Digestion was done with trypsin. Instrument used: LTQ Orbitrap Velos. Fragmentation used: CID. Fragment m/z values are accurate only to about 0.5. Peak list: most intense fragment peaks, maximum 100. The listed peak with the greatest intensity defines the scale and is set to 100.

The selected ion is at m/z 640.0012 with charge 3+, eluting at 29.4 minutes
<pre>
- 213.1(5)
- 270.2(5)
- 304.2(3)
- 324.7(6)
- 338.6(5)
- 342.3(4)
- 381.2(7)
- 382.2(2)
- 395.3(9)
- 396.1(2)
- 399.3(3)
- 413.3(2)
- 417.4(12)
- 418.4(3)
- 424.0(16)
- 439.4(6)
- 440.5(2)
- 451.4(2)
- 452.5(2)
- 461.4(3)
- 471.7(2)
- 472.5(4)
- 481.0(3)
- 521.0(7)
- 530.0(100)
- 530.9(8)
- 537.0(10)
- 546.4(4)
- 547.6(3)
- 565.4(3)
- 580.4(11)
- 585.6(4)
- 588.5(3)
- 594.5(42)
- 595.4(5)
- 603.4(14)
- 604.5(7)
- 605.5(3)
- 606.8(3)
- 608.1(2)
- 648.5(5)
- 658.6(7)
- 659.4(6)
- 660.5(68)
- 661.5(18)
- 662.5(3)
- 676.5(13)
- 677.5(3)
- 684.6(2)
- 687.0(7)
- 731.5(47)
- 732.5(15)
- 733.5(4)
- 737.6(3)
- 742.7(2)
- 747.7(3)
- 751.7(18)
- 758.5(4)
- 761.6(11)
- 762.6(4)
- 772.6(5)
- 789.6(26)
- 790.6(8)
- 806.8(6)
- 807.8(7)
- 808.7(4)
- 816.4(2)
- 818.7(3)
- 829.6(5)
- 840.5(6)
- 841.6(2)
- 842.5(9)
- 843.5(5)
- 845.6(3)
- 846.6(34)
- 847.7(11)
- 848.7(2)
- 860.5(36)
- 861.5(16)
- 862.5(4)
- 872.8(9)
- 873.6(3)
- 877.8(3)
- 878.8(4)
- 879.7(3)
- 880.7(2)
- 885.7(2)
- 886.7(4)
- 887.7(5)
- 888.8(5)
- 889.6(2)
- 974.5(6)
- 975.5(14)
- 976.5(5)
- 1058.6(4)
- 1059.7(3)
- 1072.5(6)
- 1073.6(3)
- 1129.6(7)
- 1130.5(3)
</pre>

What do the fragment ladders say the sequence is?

The precursor's neutral mass is 1916.982 Da, given m/z 640.0012 and charge 3+.

Stepping through the y ions from the C-terminus, beginning from water plus a proton (19.018):
y2 304.2: +285.2 = a gap that could be E + R, or V + W
y3 417.4: +113.2 = L/I
y4 546.4: +129.0 = E
y5 603.4: +57.0 = G
y6 660.5: +57.1 = G
y7 731.5: +71.0 = A
y8 860.5: +129.0 = E
y9 975.5: +115.0 = D
y10 1072.5: +97.0 = P
y11 1129.6: +57.1 = G
Going from the last y ion to the whole peptide (MH+): 788.4 = an unassigned stretch

Reading the b ions from the N-terminus, with a proton (1.007) as the start:
b1 461.4: +460.4 = R with the terminal +304.21
b ion 676.5: +215.1 = a gap that could be N + T, or Q + S
b ion 789.6: +113.1 = L/I
b ion 846.6: +57.0 = G
b ion 1058.6: +212.0 = a gap that could be D + P, or L/I + V

What the steps support is (+304.21)-R[gap 215.1]LGPDEAGGEL[gap 285.2]; they leave the rest open. I and L are not distinguished.

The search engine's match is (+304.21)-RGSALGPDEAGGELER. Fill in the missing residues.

215.1: GSA, 215.091 by calculation
285.2: ER, 285.144 by calculation
Total: 1916.986 Da calculated, 1916.982 Da from the precursor.

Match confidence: very high
Interpreted peaks: 304.2 -> y2 | 417.4 -> y3 | 546.4 -> y4 | 603.4 -> y5 | 660.5 -> y6 | 731.5 -> y7 | 860.5 -> y8 | 975.5 -> y9 | 1072.5 -> y10 | 537.0 -> y10++ | 1129.6 -> y11 | 565.4 -> y11++ | 461.4 -> b1 | 676.5 -> b4 | 789.6 -> b5 | 395.3 -> b5++ | 846.6 -> b6 | 424.0 -> b6++ | 1058.6 -> b8 | 530.0 -> b8++ | 594.5 -> b9++ | 751.7 -> b13++ | 872.8 -> b15++ | 399.3 -> y3-H2O | 842.5 -> y8-H2O | 588.5 -> b3-NH3 | 772.6 -> b5-NH3 | 829.6 -> b6-NH3 | 761.6 -> a5 | 418.4 -> y3 isotope | 604.5 -> y5 isotope | 661.5 -> y6 isotope | 677.5 -> b4 isotope | 732.5 -> y7 isotope | 790.6 -> b5 isotope | 847.7 -> b6 isotope | 861.5 -> y8 isotope | 976.5 -> y9 isotope | 1059.7 -> b8 isotope | 1073.6 -> y10 isotope | 1130.5 -> y11 isotope